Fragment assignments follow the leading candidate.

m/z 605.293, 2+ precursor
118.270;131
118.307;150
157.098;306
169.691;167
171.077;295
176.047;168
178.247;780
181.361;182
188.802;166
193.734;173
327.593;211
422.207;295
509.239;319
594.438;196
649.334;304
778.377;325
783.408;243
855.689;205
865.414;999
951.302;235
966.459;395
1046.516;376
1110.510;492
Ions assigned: 422.207 y3 | 649.334 y5 | 778.377 y6 | 865.414 y7 | 966.459 y8 | 1110.510 y10 | 157.098 b2 | 1046.516 y10-CH4SO
First choice: VGSTSENIM(+15.99)QK - very high
PTMs: oxidation on M9 | Molecular formula: C48H84N14O20S | Explained intensity: 49% | Source protein: ATP-dependent RNA helicase laf-1 (laf-1, D0PV95) | Stretches of unproven order: N7-I8, M9-K11

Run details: The sample was taken from Caenorhabditis elegans. Sample details: material: whole body; genotype: wild type; treatment: Escherichia coli OP50 (control); time: 12 h post L4 (young adult); medium: peptone-free medium plates. Enzymatic digestion was performed using trypsin. Peptides were fragmented with HCD and the spectra were recorded on Orbitrap Fusion Lumos.